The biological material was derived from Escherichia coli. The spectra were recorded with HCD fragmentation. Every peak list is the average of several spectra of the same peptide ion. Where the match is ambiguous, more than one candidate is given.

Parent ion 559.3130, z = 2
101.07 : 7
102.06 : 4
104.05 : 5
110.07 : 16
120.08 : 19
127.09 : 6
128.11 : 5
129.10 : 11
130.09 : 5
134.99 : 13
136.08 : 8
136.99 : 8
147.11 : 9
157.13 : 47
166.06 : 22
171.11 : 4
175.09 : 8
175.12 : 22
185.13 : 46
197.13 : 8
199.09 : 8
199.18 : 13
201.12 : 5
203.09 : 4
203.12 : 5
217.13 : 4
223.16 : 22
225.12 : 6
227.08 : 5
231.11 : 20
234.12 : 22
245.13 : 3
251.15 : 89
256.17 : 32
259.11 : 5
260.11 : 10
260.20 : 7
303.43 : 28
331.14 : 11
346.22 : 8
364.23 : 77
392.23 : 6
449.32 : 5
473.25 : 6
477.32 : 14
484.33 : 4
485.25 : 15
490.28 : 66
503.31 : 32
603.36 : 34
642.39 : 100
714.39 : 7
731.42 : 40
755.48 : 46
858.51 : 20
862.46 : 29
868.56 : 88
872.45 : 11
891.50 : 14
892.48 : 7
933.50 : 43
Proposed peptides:
#1 ALAMQIPAFR | very strong, 99%
Modifications: none
Molecular formula: C51H84N14O12S
Monoisotopic mass: 1116.6114 Da
Labelled peaks: 101.07 is Q immonium, 104.05 is M immonium, 120.08 is F immonium, 157.13 is a2, 175.12 is y1, 185.13 is b2, 256.17 is b3, 331.14 is internal AMQ, 473.25 is y4-NH3, 490.28 is y4, 603.36 is y5, 714.39 is y6-NH3, 731.42 is y6, 862.46 is y7, 933.50 is y8